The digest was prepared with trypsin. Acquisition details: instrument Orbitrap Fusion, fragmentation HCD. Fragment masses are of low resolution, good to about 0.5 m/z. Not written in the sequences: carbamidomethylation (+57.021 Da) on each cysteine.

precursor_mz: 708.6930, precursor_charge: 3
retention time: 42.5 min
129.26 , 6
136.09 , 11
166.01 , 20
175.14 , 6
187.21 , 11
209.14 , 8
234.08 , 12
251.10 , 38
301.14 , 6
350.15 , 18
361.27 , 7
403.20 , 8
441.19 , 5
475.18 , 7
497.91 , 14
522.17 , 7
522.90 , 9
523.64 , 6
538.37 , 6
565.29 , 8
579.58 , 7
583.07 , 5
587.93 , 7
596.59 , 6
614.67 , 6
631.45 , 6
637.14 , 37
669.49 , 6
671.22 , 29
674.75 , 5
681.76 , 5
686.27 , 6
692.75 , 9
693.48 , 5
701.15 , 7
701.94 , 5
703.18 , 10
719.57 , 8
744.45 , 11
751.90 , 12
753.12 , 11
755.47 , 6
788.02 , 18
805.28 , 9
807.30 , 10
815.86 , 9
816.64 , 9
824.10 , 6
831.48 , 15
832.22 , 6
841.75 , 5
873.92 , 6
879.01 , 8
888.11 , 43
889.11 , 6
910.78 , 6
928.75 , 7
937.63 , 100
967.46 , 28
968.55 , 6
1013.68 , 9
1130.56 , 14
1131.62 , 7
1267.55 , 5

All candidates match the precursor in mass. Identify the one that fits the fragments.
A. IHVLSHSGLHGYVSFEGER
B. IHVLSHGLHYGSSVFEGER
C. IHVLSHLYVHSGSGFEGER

IHVLSHGLHYGSSVFEGER, labeled B.

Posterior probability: 99%
Assignments:
175.14 → y1
361.27 → y3
637.14 → y5
967.46 → y9
1130.56 → y10
1267.55 → y11
719.57 → y13++
788.02 → y14++
831.48 → y15++
888.11 → y16++
937.63 → y17++
671.22 → y18+++
251.10 → b2
350.15 → b3
497.91 → b9++
579.58 → b10++
805.28 → y7-H2O
879.01 → y16-H2O++
669.49 → b6-H2O
744.45 → b7 or b14++
136.09 → Imm-Y
968.55 → y9 iso1
1131.62 → y10 iso1